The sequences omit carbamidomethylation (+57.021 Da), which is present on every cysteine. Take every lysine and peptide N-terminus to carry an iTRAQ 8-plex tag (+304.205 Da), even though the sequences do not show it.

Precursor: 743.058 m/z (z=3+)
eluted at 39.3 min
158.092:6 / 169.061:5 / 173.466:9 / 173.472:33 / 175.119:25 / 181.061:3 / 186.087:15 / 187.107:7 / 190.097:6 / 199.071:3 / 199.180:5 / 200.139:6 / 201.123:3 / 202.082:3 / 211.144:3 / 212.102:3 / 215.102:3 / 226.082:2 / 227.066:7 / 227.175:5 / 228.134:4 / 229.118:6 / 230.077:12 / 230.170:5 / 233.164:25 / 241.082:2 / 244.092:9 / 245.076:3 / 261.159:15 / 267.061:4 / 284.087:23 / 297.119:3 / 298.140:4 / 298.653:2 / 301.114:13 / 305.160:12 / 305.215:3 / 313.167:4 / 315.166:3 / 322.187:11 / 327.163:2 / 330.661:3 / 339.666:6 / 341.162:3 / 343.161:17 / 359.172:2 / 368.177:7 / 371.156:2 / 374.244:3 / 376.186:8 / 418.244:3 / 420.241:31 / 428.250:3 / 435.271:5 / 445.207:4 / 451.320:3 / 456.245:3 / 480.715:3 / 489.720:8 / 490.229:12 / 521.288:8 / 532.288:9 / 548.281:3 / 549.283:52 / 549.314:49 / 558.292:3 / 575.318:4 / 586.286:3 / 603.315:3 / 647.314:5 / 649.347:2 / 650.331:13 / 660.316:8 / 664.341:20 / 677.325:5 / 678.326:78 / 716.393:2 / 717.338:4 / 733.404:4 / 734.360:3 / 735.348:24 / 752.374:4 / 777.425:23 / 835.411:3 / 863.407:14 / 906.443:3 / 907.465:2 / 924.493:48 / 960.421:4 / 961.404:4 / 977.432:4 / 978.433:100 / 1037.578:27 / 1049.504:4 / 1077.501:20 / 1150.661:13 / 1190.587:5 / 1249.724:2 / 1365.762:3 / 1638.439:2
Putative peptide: DEEGQDVLLFIDNIFR
Confidence in the match: high, 99%
Chemical formula: C93[13C]7H155N24[15N]O32
Intensity explained: 79%
Organism: Saccharomyces cerevisiae
Observed mass: 2226.152 Da
Residues whose order the peaks leave open: none
Assignments:
175.119 y1 +R
322.187 y2 +F
435.271 y3 +I
549.314 y4 +N
664.341 y5 +D
777.425 y6 +I
924.493 y7 +F
1037.578 y8 +L
1150.661 y9 +L
1249.724 y10 +V
603.315 y15+++
420.241 b1 +D
549.283 b2 +E
678.326 b3 +E
735.348 b4 +G
863.407 b5 +Q
978.433 b6 +D
1077.501 b7 +V
1190.587 b8 +L
158.092 y1-NH3
305.160 y2-NH3
418.244 y3-NH3
532.288 y4-NH3
647.314 y5-NH3
907.465 y7-NH3
660.316 b3-H2O
717.338 b4-H2O
960.421 b6-H2O
961.404 b6-NH3
521.288 a2
650.331 a3
835.411 a5
1049.504 a7
186.087 internal-GQ
187.107 internal-DV-CO
199.180 internal-LL-CO
200.139 internal-NI-CO
201.123 internal-ID-CO
202.082 internal-DN-CO
215.102 internal-DV
227.175 internal-LL
228.134 internal-NI
229.118 internal-ID
230.077 internal-DN
233.164 internal-LF-CO
244.092 internal-QD
261.159 internal-LF
301.114 internal-GQD
343.161 internal-QDV
374.244 internal-LLF
376.186 internal-FID
456.245 internal-QDVL
490.229 internal-FIDN
305.215 cleaved tag

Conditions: The sample under study is from Saccharomyces cerevisiae. Cleavage enzyme: trypsin. Fragmentation mode: HCD.